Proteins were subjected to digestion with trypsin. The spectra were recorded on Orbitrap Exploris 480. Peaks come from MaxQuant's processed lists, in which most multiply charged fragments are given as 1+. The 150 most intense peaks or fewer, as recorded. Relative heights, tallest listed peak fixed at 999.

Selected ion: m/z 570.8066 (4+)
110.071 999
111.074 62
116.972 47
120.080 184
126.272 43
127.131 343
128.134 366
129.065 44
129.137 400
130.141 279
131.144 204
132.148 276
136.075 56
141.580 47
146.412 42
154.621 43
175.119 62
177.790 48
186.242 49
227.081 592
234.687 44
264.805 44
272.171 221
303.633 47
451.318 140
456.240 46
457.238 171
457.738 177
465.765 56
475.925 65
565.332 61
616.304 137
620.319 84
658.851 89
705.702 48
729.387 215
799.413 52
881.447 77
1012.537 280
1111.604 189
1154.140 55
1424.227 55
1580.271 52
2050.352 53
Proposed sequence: [TMTpro]-GEEVGHVVFGHVINTEPR (highly likely)
Elemental formula: C95[13C]7H159N27[15N]2O30
Precursor error: -0.4 ppm
Share of listed intensity explained: 70%
Bond coverage: 8 of 17
Precursor neutral mass: 2279.197 Da
Peptide ends: one end was not made by the enzyme
Order not fixed by the main ion series: G1-E3, V4-H6, F9-V12, N14-E16
Explained peaks: y1 (175.119); y2 (272.171); y5 (616.304); y6 (729.387); b3 (620.319); b6++ (457.238); b7 (1012.537); b8 (1111.604); imm. H (110.071); imm. F (120.080); reporter ion (127.131); reporter ion (128.134); reporter ion (129.137); reporter ion (130.141); reporter ion (131.144); reporter ion (132.148); imm. H iso1 (111.074); b6++ iso1 (457.738)